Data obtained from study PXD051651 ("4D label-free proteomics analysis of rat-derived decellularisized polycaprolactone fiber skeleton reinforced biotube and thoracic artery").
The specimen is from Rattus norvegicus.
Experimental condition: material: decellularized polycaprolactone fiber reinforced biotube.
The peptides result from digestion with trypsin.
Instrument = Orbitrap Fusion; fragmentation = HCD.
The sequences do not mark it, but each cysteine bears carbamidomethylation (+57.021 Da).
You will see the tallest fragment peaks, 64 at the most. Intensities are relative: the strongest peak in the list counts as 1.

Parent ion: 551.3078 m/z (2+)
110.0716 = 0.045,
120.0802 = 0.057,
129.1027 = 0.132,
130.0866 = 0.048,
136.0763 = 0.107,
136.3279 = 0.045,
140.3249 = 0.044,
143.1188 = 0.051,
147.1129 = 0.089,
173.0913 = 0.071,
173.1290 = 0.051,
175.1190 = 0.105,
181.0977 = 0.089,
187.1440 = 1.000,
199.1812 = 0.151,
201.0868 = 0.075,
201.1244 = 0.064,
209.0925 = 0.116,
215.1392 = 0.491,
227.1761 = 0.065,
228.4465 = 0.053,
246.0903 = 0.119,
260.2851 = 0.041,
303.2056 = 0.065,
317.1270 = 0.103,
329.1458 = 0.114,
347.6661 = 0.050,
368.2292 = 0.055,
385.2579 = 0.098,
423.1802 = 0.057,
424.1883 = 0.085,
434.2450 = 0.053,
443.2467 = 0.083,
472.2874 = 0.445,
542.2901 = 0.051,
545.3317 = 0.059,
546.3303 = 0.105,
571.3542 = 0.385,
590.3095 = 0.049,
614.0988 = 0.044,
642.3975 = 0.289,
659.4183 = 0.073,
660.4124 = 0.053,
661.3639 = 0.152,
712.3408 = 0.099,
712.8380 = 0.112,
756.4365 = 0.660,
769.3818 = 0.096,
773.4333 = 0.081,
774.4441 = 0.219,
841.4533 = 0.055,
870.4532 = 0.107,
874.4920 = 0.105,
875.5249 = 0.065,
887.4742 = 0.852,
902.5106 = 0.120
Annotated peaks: y1 +R 175.12, y3 +PL 385.26, y4 +S 472.29, y5 +V 571.35, y6 +A 642.40, y7 +N 756.44, y8 +M 887.47, b2 +TL 215.14, y3-NH3 368.23, y8-NH3 870.45, a2 187.14, internal MN 246.09, internal MNA 317.13
Sequences that fit:
1) TLMNAVSPLR: secure
Calculated monoisotopic mass: 1100.6012 Da; Error: -0.2 ppm; Intensity explained: 58%; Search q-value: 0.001